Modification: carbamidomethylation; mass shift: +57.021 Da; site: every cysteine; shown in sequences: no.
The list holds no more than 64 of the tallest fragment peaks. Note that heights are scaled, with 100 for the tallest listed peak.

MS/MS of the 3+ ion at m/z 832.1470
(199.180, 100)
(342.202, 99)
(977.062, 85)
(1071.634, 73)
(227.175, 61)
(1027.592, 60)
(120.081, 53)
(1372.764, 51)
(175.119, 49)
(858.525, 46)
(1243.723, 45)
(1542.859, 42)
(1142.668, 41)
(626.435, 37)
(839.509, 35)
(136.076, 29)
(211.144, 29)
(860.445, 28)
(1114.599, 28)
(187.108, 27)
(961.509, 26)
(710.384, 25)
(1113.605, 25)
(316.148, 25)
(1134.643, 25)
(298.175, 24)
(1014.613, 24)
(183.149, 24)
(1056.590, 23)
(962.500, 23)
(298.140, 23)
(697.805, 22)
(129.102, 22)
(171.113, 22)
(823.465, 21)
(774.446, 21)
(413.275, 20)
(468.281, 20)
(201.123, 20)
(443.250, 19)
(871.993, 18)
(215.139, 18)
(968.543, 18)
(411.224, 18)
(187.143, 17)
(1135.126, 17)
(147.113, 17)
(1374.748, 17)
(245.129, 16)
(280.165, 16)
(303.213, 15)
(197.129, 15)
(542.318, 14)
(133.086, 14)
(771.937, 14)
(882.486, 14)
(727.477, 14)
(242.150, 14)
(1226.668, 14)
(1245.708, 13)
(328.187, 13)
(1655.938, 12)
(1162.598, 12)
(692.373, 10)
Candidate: LLDVTPLSLGIETAGGVMTPLIKR
Certainty: 0.99
Mods: none | Molecular formula: C112H196N28O33S | Calculated monoisotopic mass: 2493.4240 Da | Precursor mass error: -1.9 ppm | Matched intensity: 63% | From protein: Heat shock-related 70 kDa protein 2 (HSPA2, P54652) | Position in protein: 396-419 | Protein's organism: Homo sapiens | Neutral mass: 2493.419 Da | Order taken from the database: P6-L7, G10-I11, G16-V17, P20-I22
What each peak is: 199.18 -> a2; 342.20 -> b3; 977.06 -> y19²⁺; 1071.63 -> y10; 227.18 -> b2; 1027.59 -> y20²⁺; 1372.76 -> y13; 175.12 -> y1; 858.53 -> y7; 1243.72 -> y12; 1542.86 -> y15; 1142.67 -> y11; 626.44 -> y5; 211.14 -> int PL; 316.15 -> int DVT; 1134.64 -> y22²⁺; 298.18 -> int VTP; 1014.61 -> y9; 183.15 -> int PL-CO; 298.14 -> int DVT-H2O; 171.11 -> int LG; 468.28 -> int PLSLG; 201.12 -> int VT; 871.99 -> y17²⁺; 968.54 -> y19-NH3²⁺; 280.17 -> int VTP-H2O; 303.21 -> y2; 542.32 -> b5; 771.94 -> y15²⁺; 727.48 -> y6; 328.19 -> int LDV; 1655.94 -> y16

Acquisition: The sample analysed here came from Homo sapiens. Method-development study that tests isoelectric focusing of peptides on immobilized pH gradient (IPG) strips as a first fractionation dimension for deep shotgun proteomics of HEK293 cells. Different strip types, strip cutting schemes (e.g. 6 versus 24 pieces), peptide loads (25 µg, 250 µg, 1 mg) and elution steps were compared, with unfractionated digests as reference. MS/MS fragmentation: HCD.